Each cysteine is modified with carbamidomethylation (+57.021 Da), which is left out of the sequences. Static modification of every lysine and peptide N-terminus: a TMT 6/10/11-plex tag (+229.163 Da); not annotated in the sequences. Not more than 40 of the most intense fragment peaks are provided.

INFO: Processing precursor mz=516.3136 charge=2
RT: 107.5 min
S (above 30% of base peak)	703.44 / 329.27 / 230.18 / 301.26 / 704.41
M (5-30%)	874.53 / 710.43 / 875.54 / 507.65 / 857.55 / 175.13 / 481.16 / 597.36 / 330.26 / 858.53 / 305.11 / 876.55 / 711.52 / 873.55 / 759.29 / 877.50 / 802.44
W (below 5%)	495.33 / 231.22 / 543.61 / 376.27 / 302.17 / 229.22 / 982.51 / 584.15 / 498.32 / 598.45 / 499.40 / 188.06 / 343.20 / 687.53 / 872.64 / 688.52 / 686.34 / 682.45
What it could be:
  VPGNLFR: fairly high, 85%
  anything else: very low, 15%
Modified residues: only the fixed ones
Formula: C45[13C]4H79N12[15N]O11
Monoisotopic mass: 1030.6127 Da
Explained intensity: 65%
Bond coverage: 4 of 6
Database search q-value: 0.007
Protein: Amphoterin-induced protein 2 (AMIGO2, Q86SJ2)
Protein positions: 62-68
Order not fixed by the main ion series: P2-N4
Identified fragments: 175.13 y1; 703.44 y6; 329.27 b1; 597.36 b4; 710.43 b5; 857.55 b6; 305.11 y2-17; 686.34 y6-17; 301.26 a1; 682.45 a5; 507.65 precursor-18^2; 598.45 b4 M+1; 704.41 y6 M+1; 711.52 b5 M+1; 858.53 b6 M+1

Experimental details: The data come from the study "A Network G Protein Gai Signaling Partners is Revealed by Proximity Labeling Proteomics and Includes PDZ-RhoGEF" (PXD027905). The origin of the sample is Homo sapiens. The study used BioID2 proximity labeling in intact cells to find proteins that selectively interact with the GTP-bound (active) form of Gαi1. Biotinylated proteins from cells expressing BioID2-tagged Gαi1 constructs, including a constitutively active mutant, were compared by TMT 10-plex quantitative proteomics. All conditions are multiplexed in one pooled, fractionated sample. Proteolytic enzyme: trypsin. Recorded with CID fragmentation (instrument: Orbitrap Fusion). The fragment scans are low resolution (about ±0.5 m/z).